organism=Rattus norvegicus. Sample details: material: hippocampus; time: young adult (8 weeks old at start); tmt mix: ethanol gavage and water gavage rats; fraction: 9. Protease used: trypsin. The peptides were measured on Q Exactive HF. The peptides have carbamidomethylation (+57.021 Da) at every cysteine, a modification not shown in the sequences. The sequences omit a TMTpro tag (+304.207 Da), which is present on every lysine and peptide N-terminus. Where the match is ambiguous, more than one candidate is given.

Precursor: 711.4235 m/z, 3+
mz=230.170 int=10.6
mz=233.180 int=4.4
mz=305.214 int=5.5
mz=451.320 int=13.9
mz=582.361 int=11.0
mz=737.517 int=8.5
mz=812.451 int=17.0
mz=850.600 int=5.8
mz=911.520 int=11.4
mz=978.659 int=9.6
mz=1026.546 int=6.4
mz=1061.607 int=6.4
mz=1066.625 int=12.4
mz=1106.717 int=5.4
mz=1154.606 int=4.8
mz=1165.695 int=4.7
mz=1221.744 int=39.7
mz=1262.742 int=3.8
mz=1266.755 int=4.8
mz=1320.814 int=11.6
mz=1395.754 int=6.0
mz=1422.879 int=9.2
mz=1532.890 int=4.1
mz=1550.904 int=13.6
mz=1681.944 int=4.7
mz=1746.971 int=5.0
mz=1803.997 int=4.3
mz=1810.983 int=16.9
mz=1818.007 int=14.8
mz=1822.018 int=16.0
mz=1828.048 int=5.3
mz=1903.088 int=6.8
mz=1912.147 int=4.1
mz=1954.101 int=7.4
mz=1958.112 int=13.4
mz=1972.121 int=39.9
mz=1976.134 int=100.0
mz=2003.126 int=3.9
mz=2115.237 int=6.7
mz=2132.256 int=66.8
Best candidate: KLQQDVTEMK, 99%
Explained intensity: 47%
Bond coverage: 8 of 9
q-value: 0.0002
Order not shown by the fragments: T7-E8
Peak assignments: 305.214 [whole tag]; 451.320 [y1]; 582.361 [y2]; 737.517 [b1]; 812.451 [y4]; 850.600 [b2]; 911.520 [y5]; 978.659 [b3]; 1026.546 [y6]; 1066.625 [precursor(2+)]; 1106.717 [b4]; 1154.606 [y7]; 1221.744 [b5]; 1320.814 [b6]; 1395.754 [y9]; 1532.890 [b8-H2O]; 1550.904 [b8]; 1681.944 [b9]; 2132.256 [precursor]